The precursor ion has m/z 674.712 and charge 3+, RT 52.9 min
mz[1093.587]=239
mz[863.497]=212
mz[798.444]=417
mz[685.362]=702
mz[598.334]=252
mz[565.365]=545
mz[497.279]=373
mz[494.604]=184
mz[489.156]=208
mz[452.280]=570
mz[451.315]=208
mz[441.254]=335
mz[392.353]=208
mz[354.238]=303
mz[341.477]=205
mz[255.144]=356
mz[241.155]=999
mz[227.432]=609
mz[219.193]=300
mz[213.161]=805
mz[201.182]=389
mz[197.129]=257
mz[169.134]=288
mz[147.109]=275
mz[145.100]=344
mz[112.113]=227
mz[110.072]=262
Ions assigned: 497.279 = y5; 598.334 = y6 +T; 685.362 = y7 +S; 798.444 = y8 +L; 452.280 = b1 +[+304.2054]-F; 565.365 = b2 +I; 255.144 = y2-NH3; 863.497 = b5-H2O; 1093.587 = b7-H2O
Interpretation: [+304.2054]-FITNTETLLSTGPAPR (90%)
PTMs: an iTRAQ 8-plex tag on the N-terminus; Calculated monoisotopic mass: 2021.1100 Da; Share of listed intensity explained: 36%; Bonds covered: 6 of 15; Precursor neutral mass: 2021.114 Da

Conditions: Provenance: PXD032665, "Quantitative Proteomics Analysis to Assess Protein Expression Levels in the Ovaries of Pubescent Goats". Species of origin: Capra hircus. Sample details: strain: Anhui white goat; material: ovary; itraq mix: prepubertal and pubertal ovaries. Digest: trypsin. MS/MS acquired on Q Exactive HF.